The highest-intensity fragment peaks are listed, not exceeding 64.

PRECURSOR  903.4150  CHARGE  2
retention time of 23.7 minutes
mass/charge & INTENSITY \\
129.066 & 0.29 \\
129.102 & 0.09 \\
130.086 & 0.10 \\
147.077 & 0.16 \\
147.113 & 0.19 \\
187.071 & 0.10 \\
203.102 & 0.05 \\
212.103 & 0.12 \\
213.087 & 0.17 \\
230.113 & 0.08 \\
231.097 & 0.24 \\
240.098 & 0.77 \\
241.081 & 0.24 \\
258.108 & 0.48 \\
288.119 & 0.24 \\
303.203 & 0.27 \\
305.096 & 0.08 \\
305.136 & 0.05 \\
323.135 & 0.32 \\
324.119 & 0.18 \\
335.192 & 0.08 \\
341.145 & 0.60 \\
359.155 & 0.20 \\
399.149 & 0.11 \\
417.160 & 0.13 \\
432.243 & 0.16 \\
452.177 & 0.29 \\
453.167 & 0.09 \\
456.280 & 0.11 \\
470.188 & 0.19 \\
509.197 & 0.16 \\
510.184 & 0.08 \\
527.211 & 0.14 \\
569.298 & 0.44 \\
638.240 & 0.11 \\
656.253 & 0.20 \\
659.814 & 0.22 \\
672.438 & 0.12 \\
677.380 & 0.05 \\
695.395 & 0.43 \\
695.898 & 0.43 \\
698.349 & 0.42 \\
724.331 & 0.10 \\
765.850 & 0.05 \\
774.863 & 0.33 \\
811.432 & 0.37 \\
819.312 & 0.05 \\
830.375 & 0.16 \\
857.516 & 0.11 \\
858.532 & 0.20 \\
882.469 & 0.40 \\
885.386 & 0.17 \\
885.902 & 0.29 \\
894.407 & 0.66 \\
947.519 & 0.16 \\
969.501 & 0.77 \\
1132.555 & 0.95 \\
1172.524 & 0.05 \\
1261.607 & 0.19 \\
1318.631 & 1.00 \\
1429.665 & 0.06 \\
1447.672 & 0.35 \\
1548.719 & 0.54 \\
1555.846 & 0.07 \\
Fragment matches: 147.113 is y(1) +K, 303.203 is y(3) +GV, 432.243 is y(4) +E, 569.298 is y(5) +H, 698.349 is y(6) +E, 811.432 is y(7) +L, 882.469 is y(8) +A, 969.501 is y(9) +S, 1132.555 is y(10) +Y, 1261.607 is y(11) +E, 1318.631 is y(12) +G, 659.814 is y(12)^2+, 1447.672 is y(13) +E, 724.331 is y(13)^2+, 1548.719 is y(14) +T, 774.863 is y(14)^2+, 258.108 is b(2) +EQ, 359.155 is b(3) +T, 129.102 is y(1)-H2O, 130.086 is y(1)-NH3, 1429.665 is y(13)-H2O, 765.850 is y(14)-H2O^2+, 240.098 is b(2)-H2O, 241.081 is b(2)-NH3, 341.145 is b(3)-H2O, 470.188 is b(4)-H2O, 527.211 is b(5)-H2O, 656.253 is b(6)-H2O, 819.312 is b(7)-H2O, 230.113 is a(2), 894.407 is prec-H2O^2+, 187.071 is internal-EG, 203.102 is internal-TE-CO, 213.087 is internal-TE-H2O, 231.097 is internal-TE, 288.119 is internal-TEG, 417.160 is internal-TEGE
Peptide candidates:
1. EQTEGEYSALEHEGVK (0.99)
Modified residues: none
Formula: C76H116N20O31
Theoretical neutral mass: 1804.8115 Da
Mass error: +2.2 ppm
Explained intensity: 72%
Source protein: Isopropylmalate dehydrogenase-like domain-containing protein (PSYICH_LOCUS6603, A0A9P0CSI2)
Residues: 412-427
Organism: Psylliodes chrysocephalus
Precursor neutral mass: 1804.815 Da

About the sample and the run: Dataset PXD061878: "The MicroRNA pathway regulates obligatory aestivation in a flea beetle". Sample origin: Psylliodes chrysocephalus. Recorded for this sample: material: whole body, adult females (pool of 4). Digestion of the proteins employed trypsin. Measured on Q Exactive (HCD).